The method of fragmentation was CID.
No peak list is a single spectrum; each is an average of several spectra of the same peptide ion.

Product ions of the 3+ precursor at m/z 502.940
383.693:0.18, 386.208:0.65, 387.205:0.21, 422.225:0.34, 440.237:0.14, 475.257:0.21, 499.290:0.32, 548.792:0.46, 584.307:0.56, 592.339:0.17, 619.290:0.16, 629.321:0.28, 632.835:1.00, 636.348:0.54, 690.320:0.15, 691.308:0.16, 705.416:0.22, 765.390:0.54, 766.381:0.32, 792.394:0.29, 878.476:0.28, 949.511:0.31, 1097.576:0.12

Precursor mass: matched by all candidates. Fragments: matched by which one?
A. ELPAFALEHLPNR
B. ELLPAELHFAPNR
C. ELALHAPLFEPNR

(A)

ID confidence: confident
Annotation: y3 at 386.208 | y3 13C at 387.205 | y11^3+ at 422.225 | y8^2+ at 475.257 | y4 at 499.290 | y9^2+ at 548.792 | y10^2+ at 584.307 | b6 at 629.321 | y11^2+ at 632.835 | y5 at 636.348 | y6 at 765.390 | y6 13C at 766.381 | y7 at 878.476 | y8 at 949.511